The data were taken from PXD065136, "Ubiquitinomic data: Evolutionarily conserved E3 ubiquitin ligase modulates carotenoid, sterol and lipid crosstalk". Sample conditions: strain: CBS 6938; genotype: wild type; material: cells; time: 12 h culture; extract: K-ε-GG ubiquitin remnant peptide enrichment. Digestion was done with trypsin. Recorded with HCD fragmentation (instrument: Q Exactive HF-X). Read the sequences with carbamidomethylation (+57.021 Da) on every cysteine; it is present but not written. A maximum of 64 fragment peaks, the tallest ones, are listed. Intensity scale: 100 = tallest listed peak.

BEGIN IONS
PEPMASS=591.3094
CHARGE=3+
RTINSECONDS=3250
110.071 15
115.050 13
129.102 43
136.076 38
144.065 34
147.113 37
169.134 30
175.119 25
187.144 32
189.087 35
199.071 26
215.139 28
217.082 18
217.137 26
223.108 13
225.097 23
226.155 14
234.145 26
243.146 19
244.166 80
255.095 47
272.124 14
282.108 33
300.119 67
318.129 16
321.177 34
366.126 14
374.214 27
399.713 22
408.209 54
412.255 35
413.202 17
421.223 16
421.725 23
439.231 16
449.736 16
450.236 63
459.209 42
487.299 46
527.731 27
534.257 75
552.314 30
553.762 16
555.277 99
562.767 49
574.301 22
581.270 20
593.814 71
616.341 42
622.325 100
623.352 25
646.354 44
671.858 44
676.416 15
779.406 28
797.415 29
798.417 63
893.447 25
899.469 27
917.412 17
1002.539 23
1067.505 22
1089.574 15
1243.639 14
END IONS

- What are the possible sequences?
  SHTLLAQQNYELAQR
Confidence: 0.99

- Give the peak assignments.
  immonium H = 110.071, immonium Y = 136.076, y1 = 175.119, b2 = 225.097, y3 = 374.214, b4-H2O = 421.223, b4 = 439.231, y4 = 487.299, b5 = 552.314, y5 = 616.341, b6 = 623.352, y6 = 779.406, y7 = 893.447

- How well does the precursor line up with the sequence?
  Theory gives m/z 591.3077; the error is then +2.9 ppm.

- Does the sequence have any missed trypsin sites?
  Zero missed sites.